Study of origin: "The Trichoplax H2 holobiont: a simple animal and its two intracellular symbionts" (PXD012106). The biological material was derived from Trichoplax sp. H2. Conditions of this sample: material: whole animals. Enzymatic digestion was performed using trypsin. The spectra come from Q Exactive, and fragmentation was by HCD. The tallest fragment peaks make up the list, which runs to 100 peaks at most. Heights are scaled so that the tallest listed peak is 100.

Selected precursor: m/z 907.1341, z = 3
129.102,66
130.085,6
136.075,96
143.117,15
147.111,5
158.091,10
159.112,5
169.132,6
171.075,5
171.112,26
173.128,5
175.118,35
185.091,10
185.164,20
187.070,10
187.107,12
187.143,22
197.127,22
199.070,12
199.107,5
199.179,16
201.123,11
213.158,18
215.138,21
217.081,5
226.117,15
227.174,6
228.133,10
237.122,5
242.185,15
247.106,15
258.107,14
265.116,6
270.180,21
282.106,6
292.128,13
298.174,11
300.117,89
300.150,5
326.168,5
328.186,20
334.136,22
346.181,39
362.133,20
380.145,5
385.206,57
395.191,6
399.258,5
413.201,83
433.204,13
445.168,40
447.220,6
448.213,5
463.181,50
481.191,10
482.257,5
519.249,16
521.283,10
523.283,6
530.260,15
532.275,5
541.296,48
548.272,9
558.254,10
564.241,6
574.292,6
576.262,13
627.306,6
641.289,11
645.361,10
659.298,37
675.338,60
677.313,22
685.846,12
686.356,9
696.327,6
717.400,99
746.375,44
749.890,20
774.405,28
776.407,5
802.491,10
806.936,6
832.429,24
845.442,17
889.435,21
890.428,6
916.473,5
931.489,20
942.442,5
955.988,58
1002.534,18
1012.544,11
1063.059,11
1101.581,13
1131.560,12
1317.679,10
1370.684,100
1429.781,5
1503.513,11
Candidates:
1. VIDVFAMPQSGTGVSVEAVDPVFQAR | 90%
Mods: none | Monoisotopic mass: 2718.3687 Da | Precursor mass error: +4.3 ppm | Explained intensity: 16% | Bond coverage: 12 of 25 | From protein: 26S proteasome non-ATPase regulatory subunit 14 (TRIADDRAFT_32120, B3SA12) | Position in protein: 69-94 | Residues whose order the peaks leave open: V1-I2, V4-A6, P8-V14, S15-V16, P21-V22, F23-A25
Peak identities:
y1-NH3: 158.091
y1: 175.118
a2: 185.164
b2: 213.158
b3: 328.186
y4: 521.283
b6: 645.361
y6: 717.400
b7: 776.407
y7: 832.429
y8: 931.489
y9: 1002.534
y10: 1131.560
y12: 1317.679
Further peaks fit a co-eluting peptide: ESYTITIPSDLKPGDLVDVTLDNGR (3+), giving b2 217.081, y3 346.181, b3 380.145, b4 481.191, y5 574.292, y6 675.338, y7 774.405, y8 889.435, y10 1101.581, y13 1370.684